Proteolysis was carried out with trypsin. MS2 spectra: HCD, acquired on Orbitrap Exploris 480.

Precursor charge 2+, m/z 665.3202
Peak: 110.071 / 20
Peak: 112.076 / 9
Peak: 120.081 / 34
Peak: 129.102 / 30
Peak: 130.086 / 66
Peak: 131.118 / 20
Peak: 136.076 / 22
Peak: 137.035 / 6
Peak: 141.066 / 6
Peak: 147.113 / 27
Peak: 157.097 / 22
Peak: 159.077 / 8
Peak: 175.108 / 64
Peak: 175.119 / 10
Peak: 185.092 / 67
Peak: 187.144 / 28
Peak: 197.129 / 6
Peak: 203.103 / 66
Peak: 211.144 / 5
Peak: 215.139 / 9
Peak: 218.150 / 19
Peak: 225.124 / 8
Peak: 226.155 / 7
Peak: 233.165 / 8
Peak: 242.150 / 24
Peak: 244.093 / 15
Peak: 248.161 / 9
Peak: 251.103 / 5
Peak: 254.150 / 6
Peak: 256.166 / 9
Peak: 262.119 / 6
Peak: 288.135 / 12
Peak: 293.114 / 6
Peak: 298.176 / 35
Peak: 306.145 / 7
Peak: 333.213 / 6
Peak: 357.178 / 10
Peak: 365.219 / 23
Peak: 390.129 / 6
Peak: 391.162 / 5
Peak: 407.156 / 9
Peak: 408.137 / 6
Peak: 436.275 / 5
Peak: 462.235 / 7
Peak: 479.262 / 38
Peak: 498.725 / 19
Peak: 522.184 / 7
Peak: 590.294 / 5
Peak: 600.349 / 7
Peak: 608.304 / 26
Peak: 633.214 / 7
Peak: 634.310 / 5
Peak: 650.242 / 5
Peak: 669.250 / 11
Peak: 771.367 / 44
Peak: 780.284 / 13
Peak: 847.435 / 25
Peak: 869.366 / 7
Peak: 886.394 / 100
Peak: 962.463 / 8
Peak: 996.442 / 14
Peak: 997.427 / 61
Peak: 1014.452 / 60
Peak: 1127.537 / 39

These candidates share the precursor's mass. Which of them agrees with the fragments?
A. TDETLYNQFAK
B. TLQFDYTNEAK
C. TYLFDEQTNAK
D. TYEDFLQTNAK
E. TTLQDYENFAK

Answer E: TTLQDYENFAK.

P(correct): 99%
Identified fragments:
mz,ion
147.113,y1
218.150,y2
365.219,y3
479.262,y4
608.304,y5
771.367,y6
886.394,y7
1014.452,y8
1127.537,y9
203.103,b2
129.102,y1-18
130.086,y1-17
462.235,y4-17
590.294,y5-18
869.366,y7-17
996.442,y8-18
997.427,y8-17
498.725,y8-18^2+
185.092,b2-18
298.176,b3-18
175.108,a2
187.144,internal TL-28
197.129,internal TL-18
215.139,internal TL
242.150,internal LQ
244.093,internal QD
262.119,internal NF
293.114,internal YE
357.178,internal LQD
390.129,internal DYE-18
391.162,internal ENF
407.156,internal QDY
408.137,internal DYE
522.184,internal DYEN
120.081,imm. F
136.076,imm. Y